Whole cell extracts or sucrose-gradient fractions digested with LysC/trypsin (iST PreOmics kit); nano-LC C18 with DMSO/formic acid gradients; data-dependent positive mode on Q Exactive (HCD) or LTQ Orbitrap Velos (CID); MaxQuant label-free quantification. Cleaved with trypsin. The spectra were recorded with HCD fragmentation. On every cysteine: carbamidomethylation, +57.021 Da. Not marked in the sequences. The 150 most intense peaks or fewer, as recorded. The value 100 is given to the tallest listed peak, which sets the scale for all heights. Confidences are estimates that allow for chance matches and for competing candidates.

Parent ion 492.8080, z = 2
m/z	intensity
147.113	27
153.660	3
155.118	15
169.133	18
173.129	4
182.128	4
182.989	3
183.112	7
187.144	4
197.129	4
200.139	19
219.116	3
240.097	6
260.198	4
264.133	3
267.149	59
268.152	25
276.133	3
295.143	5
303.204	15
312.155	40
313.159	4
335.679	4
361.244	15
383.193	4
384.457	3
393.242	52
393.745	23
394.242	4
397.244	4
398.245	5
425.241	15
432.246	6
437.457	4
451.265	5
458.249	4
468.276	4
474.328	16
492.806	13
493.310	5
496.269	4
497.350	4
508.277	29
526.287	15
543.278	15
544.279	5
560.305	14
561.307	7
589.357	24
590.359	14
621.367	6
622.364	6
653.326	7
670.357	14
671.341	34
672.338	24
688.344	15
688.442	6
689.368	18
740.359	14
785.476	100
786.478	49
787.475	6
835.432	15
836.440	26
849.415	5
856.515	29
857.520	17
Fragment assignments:
m/z 147.113: y1 +K
m/z 260.198: y2 +I
m/z 361.244: y3 +T
m/z 474.328: y4 +I
m/z 589.357: y5 +D
m/z 785.476: y7 +PV
m/z 393.242: y7^2
m/z 856.515: y8 +A
m/z 200.139: b2 +KA
m/z 182.128: b2-H2O
m/z 183.112: b2-NH3
m/z 492.806: prec^2
m/z 312.155: internal PVD
m/z 383.193: internal APVD
m/z 425.241: internal PVDI
m/z 526.287: internal PVDIT
m/z 313.159: internal PVD 13C
m/z 393.745: y7^2 13C
m/z 493.310: prec^2 13C
m/z 590.359: y5 13C
m/z 786.478: y7 13C
m/z 787.475: y7 13C2
m/z 857.520: y8 13C
Candidate: KAPVDITIK
Confidence in the match: very strong, 99%
Elemental formula: C45H81N11O13 | Error: -0.1 ppm | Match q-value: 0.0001 | Neutral mass: 983.601 Da | Stretches of unproven order: P3-V4